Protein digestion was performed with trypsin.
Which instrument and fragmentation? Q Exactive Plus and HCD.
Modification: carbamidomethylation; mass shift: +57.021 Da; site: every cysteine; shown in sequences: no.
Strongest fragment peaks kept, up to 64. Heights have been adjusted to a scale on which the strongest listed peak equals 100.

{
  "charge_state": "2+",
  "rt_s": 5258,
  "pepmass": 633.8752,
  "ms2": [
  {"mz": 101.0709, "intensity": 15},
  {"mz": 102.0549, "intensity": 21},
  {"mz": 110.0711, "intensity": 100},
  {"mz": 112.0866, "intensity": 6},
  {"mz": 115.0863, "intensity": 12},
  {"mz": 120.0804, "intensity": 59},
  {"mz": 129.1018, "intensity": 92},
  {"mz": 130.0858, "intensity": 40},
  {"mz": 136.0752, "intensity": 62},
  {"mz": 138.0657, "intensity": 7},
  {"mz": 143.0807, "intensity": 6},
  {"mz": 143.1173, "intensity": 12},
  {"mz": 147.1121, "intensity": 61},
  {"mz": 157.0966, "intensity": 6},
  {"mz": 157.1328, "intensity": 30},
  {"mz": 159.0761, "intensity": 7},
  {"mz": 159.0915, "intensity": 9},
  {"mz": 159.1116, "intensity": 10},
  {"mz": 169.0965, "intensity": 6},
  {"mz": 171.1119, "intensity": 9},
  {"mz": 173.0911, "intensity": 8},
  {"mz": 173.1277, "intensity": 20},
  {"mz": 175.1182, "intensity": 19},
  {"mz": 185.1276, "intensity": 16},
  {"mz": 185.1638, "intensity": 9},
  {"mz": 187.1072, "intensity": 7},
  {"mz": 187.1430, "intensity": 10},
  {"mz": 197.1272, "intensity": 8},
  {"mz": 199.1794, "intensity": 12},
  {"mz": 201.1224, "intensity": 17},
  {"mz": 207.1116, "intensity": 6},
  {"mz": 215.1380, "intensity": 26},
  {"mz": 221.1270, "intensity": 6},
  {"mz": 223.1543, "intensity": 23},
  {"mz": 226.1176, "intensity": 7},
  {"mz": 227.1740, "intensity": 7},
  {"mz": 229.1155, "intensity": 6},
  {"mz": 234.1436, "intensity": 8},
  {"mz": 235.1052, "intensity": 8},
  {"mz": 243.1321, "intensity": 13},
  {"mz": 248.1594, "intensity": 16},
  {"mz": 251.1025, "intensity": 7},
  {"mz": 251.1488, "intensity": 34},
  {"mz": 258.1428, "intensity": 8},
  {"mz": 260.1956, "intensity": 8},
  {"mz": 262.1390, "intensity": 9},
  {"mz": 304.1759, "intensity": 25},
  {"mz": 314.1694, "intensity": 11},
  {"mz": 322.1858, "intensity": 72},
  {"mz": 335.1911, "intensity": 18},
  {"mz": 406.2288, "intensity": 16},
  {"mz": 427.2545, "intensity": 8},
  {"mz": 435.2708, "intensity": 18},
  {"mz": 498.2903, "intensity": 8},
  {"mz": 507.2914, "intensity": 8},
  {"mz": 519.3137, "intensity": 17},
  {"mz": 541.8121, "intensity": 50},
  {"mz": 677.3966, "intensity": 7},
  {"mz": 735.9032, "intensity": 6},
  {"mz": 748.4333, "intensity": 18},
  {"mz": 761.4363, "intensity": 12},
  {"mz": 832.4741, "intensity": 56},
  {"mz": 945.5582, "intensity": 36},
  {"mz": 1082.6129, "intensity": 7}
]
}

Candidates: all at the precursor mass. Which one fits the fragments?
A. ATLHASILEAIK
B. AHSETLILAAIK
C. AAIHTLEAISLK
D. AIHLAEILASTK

Which one? D, AIHLAEILASTK.

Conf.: near certain, 99%
Explained peaks:
102.0549  immonium E
110.0711  immonium H
129.1018  y1-18
130.0858  y1-17
147.1121  y1
157.1328  a2
159.0761  internal AS
185.1276  b2
199.1794  internal IL-28
215.1380  internal EI-28
223.1543  internal IH-28
227.1740  internal IL
243.1321  internal EI
248.1594  y2
251.1488  internal IH
304.1759  b3-18
314.1694  internal LAE
322.1858  b3
335.1911  y3
406.2288  y4
427.2545  internal LAEI
435.2708  b4
519.3137  y5
541.8121  y10^2+
748.4333  b7
761.4363  y7
832.4741  y8
945.5582  y9
1082.6129  y10